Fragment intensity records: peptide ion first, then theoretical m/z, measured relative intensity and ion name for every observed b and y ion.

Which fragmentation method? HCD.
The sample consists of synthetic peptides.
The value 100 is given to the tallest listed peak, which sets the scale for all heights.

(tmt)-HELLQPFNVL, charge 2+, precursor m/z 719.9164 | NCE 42
132.102 <2> = y1
231.170 <7> = y2
367.229 <39> = b1
425.753 <24> = b5^2
474.279 <4> = b6^2
496.272 <95> = b2
609.356 <100> = b3
722.440 <64> = b4
850.498 <48> = b5

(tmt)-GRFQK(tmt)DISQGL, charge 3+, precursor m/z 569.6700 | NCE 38
132.102 <45> = y1
189.123 <45> = y2
222.150 <18> = b2^2
295.684 <5> = b3^2
317.182 <9> = y3
404.214 <9> = y4
517.298 <64> = y5
538.342 <14> = b5^2
590.361 <14> = b3
595.856 <100> = b6^2
652.398 <14> = b7^2
695.914 <41> = b8^2
710.909 <9> = y10^2
759.943 <23> = b9^2
788.454 <14> = b10^2

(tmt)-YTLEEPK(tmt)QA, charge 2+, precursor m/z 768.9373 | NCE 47
393.234 <100> = b1
494.281 <91> = b2
575.371 <18> = y3
607.365 <49> = b3
672.424 <74> = y4
736.408 <65> = b4
801.467 <9> = y5
865.450 <29> = b5

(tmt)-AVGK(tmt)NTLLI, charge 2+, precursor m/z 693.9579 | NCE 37
132.102 <1> = y1
245.186 <3> = y2
301.207 <30> = b1
400.276 <18> = b2
407.781 <7> = b4^2
457.297 <3> = b3
464.803 <16> = b5^2
515.326 <76> = b6^2
571.869 <100> = b7^2
628.411 <57> = b8^2
814.555 <3> = b4
928.598 <2> = b5
930.619 <3> = y6
987.640 <13> = y7
1086.708 <8> = y8

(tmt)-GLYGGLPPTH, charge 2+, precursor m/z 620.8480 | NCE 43
156.077 <55> = y1
257.124 <6> = y2
287.192 <11> = b1
354.177 <10> = y3
400.276 <22> = b2
451.230 <14> = y4
563.339 <15> = b3
620.361 <31> = b4
677.382 <100> = b5
790.466 <27> = b6

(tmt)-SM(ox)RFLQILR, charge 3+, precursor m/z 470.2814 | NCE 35
175.119 <100> = y1
288.203 <20> = y2
310.673 <7> = b3^2
317.202 <10> = b1
321.719 <2> = y5^2
384.207 <2> = b4^2
395.253 <1> = y6^2
401.287 <35> = y3
440.749 <6> = b5^2
504.779 <20> = b6^2
529.346 <96> = y4
561.321 <12> = b7^2
617.863 <4> = b8^2
642.430 <36> = y5
789.498 <32> = y6

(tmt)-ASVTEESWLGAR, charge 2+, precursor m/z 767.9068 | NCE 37
175.119 <96> = y1
246.156 <7> = y2
301.207 <70> = b1
303.178 <22> = y3
388.239 <70> = b2
416.262 <22> = y4
487.308 <44> = b3
588.355 <33> = b4
602.341 <19> = y5
689.373 <78> = y6
717.398 <56> = b5
818.416 <56> = y7
846.441 <70> = b6
933.473 <100> = b7
947.458 <22> = y8
1048.506 <44> = y9
1119.552 <22> = b8
1147.574 <22> = y10
1232.636 <11> = b9
1234.606 <59> = y11
1289.657 <11> = b10
1360.695 <22> = b11

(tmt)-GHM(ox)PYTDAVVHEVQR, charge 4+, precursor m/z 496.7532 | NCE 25
175.119 <9> = y1
212.629 <22> = b2^2
286.147 <87> = b3^2
287.192 <9> = b1
334.677 <39> = y5^2
384.212 <13> = y6^2
402.246 <9> = y3
416.205 <13> = b5^2
424.251 <70> = b2
433.746 <4> = y7^2
469.264 <22> = y8^2
471.909 <48> = y12^3
485.241 <13> = b11^3
520.921 <26> = y13^3
524.242 <17> = b7^2
526.778 <13> = y9^2
528.256 <9> = b12^3
531.289 <39> = y4
559.761 <43> = b8^2
571.286 <30> = b3
577.302 <57> = y10^2
609.295 <35> = b9^2
658.833 <30> = y11^2
668.339 <39> = b4
707.360 <100> = y12^2
767.416 <17> = y6
866.484 <4> = y7

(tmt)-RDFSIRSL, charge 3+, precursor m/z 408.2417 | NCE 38
132.102 <41> = y1
193.639 <37> = b1^2
219.134 <18> = y2
251.153 <100> = b2^2
368.203 <61> = b4^2
375.235 <68> = y3
424.745 <28> = b5^2
488.319 <41> = y4
575.351 <65> = y5
722.420 <24> = y6
837.446 <8> = y7

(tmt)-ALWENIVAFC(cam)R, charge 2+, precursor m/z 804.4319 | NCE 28
175.119 <41> = y1
301.207 <93> = b1
335.150 <12> = y2
414.291 <100> = b2
482.218 <13> = y3
553.255 <22> = y4
600.371 <35> = b3
652.324 <21> = y5
729.413 <35> = b4
765.408 <9> = y6
843.456 <29> = b5
879.451 <30> = y7
956.540 <25> = b6
1008.493 <19> = y8
1055.609 <23> = b7
1126.646 <17> = b8
1194.572 <29> = y9
1273.714 <8> = b9
1307.656 <24> = y10

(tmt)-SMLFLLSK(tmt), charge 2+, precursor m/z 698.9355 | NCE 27
317.202 <29> = b1
376.276 <66> = y1
448.243 <29> = b2
463.308 <100> = y2
561.327 <77> = b3
576.392 <62> = y3
689.476 <55> = y4
708.395 <70> = b4
821.479 <67> = b5
836.544 <70> = y5
934.563 <58> = b6
949.628 <27> = y6
1021.595 <22> = b7
1080.669 <27> = y7

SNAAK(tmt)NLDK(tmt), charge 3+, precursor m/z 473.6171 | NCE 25
202.082 <28> = b2
273.119 <19> = b3
344.156 <5> = b4
351.211 <10> = b5^2
376.276 <32> = y1
408.232 <5> = b6^2
464.774 <15> = b7^2
491.303 <100> = y2
522.288 <2> = b8^2
538.347 <32> = y5^2
573.866 <34> = y6^2
604.387 <22> = y3
609.385 <23> = y7^2
701.414 <9> = b5
718.430 <29> = y4
815.457 <2> = b6